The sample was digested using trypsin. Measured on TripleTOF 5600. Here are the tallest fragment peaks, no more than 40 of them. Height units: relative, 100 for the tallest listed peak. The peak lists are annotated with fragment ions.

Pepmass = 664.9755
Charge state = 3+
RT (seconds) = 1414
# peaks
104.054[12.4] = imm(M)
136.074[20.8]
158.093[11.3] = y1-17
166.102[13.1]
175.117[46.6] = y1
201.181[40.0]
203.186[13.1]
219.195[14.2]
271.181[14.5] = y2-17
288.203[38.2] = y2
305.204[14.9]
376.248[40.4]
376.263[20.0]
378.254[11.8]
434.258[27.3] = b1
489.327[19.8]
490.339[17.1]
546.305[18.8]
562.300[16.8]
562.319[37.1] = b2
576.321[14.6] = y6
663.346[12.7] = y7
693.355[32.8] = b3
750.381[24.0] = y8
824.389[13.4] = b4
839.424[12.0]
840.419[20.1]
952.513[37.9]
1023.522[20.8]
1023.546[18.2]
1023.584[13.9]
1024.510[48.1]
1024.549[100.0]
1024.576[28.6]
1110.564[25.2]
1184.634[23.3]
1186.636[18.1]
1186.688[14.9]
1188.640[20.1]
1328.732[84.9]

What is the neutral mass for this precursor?
1991.905 Da, obtained as 3 × (m/z − 1.00728).

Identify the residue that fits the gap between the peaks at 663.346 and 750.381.
Gap: 87.035 | Match: serine (S) | Residue mass: 87.032

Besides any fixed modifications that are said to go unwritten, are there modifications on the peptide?
Yes. Modification entry: an iTRAQ 8-plex tag on the N-terminus.

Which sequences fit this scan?
[+304.2054]-EQMMNSSMSSGSGSLR, 0.99

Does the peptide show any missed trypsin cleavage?
No site was missed.

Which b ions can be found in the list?
b1, b2, b3 and b4.

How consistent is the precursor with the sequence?
Error +1.5 ppm vs. calculated m/z 664.9745.